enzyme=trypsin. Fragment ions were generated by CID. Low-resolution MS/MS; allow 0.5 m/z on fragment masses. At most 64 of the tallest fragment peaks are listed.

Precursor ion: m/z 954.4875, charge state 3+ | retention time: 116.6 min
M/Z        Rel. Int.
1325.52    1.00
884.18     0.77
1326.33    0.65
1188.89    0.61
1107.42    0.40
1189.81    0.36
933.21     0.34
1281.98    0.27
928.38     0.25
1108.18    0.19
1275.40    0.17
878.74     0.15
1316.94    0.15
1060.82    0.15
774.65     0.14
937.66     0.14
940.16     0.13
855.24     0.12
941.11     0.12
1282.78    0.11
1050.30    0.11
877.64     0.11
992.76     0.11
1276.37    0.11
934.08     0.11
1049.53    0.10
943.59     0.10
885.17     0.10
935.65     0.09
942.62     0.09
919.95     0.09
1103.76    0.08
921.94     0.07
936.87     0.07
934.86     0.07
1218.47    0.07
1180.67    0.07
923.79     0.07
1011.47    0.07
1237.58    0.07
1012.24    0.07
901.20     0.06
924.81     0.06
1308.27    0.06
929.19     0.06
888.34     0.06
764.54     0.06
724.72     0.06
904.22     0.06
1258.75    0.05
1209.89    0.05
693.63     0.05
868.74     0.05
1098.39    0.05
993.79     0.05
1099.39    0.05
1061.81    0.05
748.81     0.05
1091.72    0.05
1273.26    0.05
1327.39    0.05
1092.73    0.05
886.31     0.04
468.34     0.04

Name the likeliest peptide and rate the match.
1) VISWYDNESGYSNRVVDLAAYIAKK (99%)

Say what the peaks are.
- y6, 693.63
- y8, 877.64
- y10, 1091.72
- y14(2+), 774.65
- y17(2+), 928.38
- y20(2+), 1107.42
- y21(2+), 1188.89
- y22(2+), 1281.98
- y22(3+), 855.24
- y23(2+), 1325.52
- y23(3+), 884.18
- b16(2+), 935.65
- b22(2+), 1258.75
- b4-H2O, 468.34
- y9 or y18(2+), 992.76
- b18(2+) or y19(2+), 1049.53

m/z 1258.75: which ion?
You are looking at b22(2+) at m/z 1258.75, which corresponds to the first 22 residues (VISWYDNESGYSNRVVDLAAYI), charge 2+.

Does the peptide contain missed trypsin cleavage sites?
Count: 2. Location: after R14 and K24.

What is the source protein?
Glyceraldehyde-3-phosphate dehydrogenase 1 (gapA, P09124), residues 309 to 333.

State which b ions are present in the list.
b16 and b22.